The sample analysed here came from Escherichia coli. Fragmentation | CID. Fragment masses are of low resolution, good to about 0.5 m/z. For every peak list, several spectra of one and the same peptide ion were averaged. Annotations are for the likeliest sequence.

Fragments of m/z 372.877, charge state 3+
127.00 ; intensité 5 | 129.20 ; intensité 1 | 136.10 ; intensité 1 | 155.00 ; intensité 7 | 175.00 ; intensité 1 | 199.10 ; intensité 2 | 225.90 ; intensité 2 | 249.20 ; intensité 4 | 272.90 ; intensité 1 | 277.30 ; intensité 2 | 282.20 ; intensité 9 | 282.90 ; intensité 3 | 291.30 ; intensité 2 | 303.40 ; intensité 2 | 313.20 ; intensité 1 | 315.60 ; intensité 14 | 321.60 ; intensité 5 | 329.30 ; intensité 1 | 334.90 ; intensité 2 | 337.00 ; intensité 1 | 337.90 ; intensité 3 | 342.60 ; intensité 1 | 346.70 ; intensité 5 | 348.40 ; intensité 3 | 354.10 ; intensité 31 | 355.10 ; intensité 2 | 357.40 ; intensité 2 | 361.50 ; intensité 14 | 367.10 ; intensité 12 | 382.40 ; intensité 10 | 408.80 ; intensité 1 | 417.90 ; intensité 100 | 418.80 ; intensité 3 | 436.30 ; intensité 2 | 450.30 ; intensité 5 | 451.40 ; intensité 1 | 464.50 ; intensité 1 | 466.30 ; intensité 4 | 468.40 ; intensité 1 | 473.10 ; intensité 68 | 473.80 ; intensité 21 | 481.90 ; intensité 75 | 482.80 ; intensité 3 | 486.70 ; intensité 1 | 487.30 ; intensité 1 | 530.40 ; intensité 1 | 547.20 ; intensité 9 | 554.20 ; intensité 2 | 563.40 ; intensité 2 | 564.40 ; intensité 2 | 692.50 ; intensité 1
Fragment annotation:
ion	m/z
y3	450.30
y4	563.40
y4²⁺	282.20
y5²⁺	346.70
y6²⁺	382.40
y7²⁺	417.90
y8²⁺	481.90
y8³⁺	321.60
b2	155.00
b4	354.10
y8-H2O³⁺	315.60
a2	127.00
precursor-H2O³⁺	367.10
b4 13C	355.10
y3 13C	451.40
Suggested sequence: GPQAAEIFKR - confident
Formula: C50H81N15O14
Protein: Molybdate-binding protein ModA (modA, P37329)
Position in protein: 242-251
Order not fixed by the main ion series: G1-P2, F8-R10